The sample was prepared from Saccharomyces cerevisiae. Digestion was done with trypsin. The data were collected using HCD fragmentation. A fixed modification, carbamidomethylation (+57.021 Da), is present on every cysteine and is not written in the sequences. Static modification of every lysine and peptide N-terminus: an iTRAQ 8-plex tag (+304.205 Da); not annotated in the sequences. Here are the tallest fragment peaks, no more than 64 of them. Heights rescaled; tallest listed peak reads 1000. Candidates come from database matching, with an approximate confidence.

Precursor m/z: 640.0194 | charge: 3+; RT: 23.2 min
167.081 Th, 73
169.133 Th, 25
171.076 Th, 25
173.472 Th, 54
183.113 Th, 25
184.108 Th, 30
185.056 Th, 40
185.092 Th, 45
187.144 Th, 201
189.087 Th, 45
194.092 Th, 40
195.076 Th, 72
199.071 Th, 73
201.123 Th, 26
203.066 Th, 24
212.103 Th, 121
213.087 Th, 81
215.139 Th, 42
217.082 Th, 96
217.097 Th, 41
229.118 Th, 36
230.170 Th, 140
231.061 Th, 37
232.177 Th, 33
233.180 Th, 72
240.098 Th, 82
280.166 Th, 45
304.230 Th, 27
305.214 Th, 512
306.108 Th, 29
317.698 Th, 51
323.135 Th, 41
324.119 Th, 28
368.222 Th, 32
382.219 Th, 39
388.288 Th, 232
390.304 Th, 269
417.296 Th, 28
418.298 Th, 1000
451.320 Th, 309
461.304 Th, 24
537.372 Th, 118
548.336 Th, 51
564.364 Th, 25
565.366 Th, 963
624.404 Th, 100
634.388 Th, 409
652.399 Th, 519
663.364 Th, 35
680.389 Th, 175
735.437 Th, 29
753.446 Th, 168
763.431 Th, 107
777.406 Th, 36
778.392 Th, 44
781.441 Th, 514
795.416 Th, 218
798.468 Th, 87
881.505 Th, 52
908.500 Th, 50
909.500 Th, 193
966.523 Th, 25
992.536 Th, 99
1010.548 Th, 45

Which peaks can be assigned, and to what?
418.298 [b1], 565.366 [b2], 652.399 [b3], 781.441 [b4], 305.214 [whole tag], 634.388 [b3-H2O], 451.320 [y1], 390.304 [a1], 795.416 [y4], 187.144 [internal TL-CO], 909.500 [b5], 680.389 [y3], 753.446 [a4], 537.372 [a2], 763.431 [b4-H2O], 624.404 [a3], 992.536 [b6-H2O], 217.082 [internal SE], 199.071 [internal SE-H2O], 881.505 [a5], 548.336 [y2-NH3], 908.500 [y5], 189.087 [internal SE-CO], 1010.548 [b6], 778.392 [y4-NH3], 215.139 [internal TL], 231.061 [internal DD], 777.406 [y4-H2O], 229.118 [internal LD], 663.364 [y3-NH3], 201.123 [internal LD-CO], 203.066 [internal DD-CO]

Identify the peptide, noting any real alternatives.
* LFSEQTLDDNK (very strong, 99%)

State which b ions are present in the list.
b1, b2, b3, b4, b5 and b6.

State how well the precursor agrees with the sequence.
Theoretical m/z = 640.0174, thus error = +3.1 ppm.

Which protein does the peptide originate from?
Leucine--tRNA ligase, cytoplasmic (CDC60, P26637), residues 970 to 980.

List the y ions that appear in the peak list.
y1, y3, y4 and y5.